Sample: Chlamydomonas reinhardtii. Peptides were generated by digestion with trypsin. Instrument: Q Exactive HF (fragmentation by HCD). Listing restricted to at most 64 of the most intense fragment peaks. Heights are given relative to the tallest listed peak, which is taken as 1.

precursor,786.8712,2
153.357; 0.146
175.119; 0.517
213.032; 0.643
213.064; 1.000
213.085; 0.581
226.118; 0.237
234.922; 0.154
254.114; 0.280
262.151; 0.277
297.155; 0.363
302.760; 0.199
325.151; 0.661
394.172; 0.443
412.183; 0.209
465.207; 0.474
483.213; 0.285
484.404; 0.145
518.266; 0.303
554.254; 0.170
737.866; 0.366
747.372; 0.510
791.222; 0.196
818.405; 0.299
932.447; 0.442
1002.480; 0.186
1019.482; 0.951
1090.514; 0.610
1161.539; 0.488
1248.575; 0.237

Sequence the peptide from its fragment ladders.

The precursor ion at m/z 786.8712 carries charge 2+, so its neutral mass is 1571.728 Da.

y ions in order from the C-terminus, measured from water plus a proton (19.018):
y1 175.119: +156.101 = R
y2 262.151: +87.032 = S
y4 518.266: +256.115 = tentatively Q + Q
y6 747.372: +229.106 = a gap that may be Q + T (this step gives no order)
y7 818.405: +71.033 = A
y8 932.447: +114.042 = N
y9 1019.482: +87.035 = S
y10 1090.514: +71.032 = A
y11 1161.539: +71.025 = A
y12 1248.575: +87.036 = S
Whole peptide (MH+) minus the last y ion: 324.16 = a gap of unknown composition

b ions, from the N-terminus, starting at a proton (1.007):
b? 254.114: +253.107 = a gap of unknown composition
b? 325.151: +71.037 = A
b? 412.183: +87.032 = S
b? 483.213: +71.030 = A
b? 554.254: +71.041 = A

Sequence with mass gaps: [gap 253.107]ASAASNA[gap 229.106][gap 256.115]SR.

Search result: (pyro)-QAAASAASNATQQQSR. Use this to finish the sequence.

(pyro)-QAA accounts for the 253.107 gap (calc. 253.106).
TQ accounts for the 229.106 gap (calc. 229.106).
QQ accounts for the 256.115 gap (calc. 256.117).
Calculated mass 1571.729 Da; observed 1571.728 Da.

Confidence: near certain
Peak assignments:
1019.482  y9+
325.151  b4+
1090.514  y10+
175.119  y1+
747.372  y6+
1161.539  y11+
465.207  b6-H2O+
394.172  b5-H2O+
932.447  y8+
297.155  a4+
518.266  y4+
818.405  y7+
483.213  b6+
254.114  b3+
262.151  y2+
226.118  a3+
1248.575  y12+
412.183  b5+
554.254  b7+